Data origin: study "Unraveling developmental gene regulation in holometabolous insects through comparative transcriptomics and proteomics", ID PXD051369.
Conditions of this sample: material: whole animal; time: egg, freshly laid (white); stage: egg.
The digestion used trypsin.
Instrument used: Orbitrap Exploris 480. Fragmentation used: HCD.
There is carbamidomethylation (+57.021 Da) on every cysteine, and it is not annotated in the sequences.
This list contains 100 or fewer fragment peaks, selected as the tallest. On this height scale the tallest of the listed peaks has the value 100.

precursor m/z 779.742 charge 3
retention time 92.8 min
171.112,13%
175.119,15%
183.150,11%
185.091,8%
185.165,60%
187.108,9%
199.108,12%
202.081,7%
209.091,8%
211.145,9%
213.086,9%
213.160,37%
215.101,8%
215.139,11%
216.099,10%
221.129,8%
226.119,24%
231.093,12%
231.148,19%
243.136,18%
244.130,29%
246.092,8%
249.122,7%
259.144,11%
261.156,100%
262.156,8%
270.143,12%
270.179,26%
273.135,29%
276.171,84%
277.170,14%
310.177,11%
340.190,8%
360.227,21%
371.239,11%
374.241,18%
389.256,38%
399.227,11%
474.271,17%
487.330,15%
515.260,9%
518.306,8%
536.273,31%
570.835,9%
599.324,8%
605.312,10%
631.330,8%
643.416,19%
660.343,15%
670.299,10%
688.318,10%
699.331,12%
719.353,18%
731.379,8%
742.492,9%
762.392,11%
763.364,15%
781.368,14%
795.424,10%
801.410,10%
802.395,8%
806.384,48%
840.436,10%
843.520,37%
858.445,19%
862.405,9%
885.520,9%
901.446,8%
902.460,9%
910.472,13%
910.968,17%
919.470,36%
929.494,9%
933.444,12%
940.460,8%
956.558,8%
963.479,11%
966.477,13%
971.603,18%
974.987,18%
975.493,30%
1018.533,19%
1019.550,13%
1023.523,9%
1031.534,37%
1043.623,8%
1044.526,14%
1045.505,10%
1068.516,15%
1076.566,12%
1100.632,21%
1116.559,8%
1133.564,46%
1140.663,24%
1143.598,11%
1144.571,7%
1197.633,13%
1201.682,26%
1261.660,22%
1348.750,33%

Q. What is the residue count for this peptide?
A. Length: 20 residues.

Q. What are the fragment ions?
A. 185.165 [VL-CO internal], 187.108 [DV-CO internal], 213.160 [VL internal], 215.101 [DV internal], 215.139 [IE-CO internal], 216.099 [TN internal], 243.136 [IE internal], 244.130 [y2-NH3], 246.092 [NM internal], 259.144 [b2-NH3], 261.156 [y2], 276.171 [b2], 310.177 [b5^2], 360.227 [y3], 389.256 [b3], 474.271 [y4], 605.312 [y5], 631.330 [y11^2], 660.343 [b11^2], 719.353 [y6], 795.424 [y14^2], 806.384 [y7], 858.445 [b15-NH3^2], 910.472 [y16^2], 910.968 [y16^2 13C], 919.470 [y8], 963.479 [b8], 966.477 [y17-NH3^2], 974.987 [y17^2], 975.493 [y17^2 13C], 1018.533 [y9], 1031.534 [y18^2], 1076.566 [b9], 1133.564 [y10], 1261.660 [y11]

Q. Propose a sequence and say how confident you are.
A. FKIETETNLKDVLSNMNVNK [0.99]

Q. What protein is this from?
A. Antichymotrypsin-2 (P80034), residues 274 to 293 (shared; other genes: 5).